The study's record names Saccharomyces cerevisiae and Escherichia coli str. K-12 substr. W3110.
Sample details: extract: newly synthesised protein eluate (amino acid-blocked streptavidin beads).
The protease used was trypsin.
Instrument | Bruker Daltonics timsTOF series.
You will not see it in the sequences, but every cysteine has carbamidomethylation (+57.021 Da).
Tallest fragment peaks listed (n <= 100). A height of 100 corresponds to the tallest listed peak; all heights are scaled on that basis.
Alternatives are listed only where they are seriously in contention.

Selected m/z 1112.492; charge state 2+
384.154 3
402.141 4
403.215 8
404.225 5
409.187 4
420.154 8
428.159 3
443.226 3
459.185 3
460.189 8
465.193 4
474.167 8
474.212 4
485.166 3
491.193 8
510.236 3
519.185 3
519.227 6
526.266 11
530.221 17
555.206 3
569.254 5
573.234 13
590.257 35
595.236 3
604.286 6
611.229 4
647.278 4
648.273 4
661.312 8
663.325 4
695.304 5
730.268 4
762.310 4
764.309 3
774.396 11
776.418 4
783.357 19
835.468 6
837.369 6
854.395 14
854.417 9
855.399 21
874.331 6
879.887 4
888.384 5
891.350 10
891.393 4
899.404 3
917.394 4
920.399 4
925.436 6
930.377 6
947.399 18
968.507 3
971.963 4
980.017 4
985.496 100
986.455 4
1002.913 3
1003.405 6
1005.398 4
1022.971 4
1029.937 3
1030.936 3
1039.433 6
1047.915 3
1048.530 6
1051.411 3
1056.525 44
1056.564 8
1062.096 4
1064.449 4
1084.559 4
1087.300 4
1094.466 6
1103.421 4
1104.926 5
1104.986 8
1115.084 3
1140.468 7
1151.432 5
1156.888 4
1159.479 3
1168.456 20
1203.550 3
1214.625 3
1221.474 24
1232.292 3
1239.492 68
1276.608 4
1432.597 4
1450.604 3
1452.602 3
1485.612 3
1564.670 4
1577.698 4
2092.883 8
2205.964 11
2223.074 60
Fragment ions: [(403.215, "y4"), (604.286, "y6 +SN"), (661.312, "y7 +G"), (774.396, "y8 +L"), (985.496, "y10 +PN"), (1056.525, "y11 +A"), (1276.608, "y13 +GY"), (1577.698, "y16 +DEG"), (420.154, "b4"), (491.193, "b5 +A"), (590.257, "b6 +V"), (647.278, "b7 +G"), (762.310, "b8 +D"), (891.350, "b9 +E"), (1005.398, "b11 +GG"), (1168.456, "b12 +Y"), (1239.492, "b13 +A"), (1450.604, "b15 +PN"), (2092.883, "b22"), (402.141, "b4-H2O"), (474.167, "b5-NH3"), (573.234, "b6-NH3"), (874.331, "b9-NH3"), (930.377, "b10-H2O"), (1151.432, "b12-NH3"), (1221.474, "b13-H2O"), (1432.597, "b15-H2O")]
Likeliest peptide: GM[Oxidation]NTAVGDEGGYAPNLGSNAEAL
Confidence: secure
Mods: oxidation on M2
Elemental formula: C91H142N26O37S
Bond coverage: 15 of 22
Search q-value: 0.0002
From protein: Enolase (eno, P0A6Q1)
Taxon: Escherichia coli
Observed mass: 2222.969 Da
Specificity: one end was not made by the enzyme
Stretches of unproven order: G1-T4, P14-N15, S18-N19, A20-A22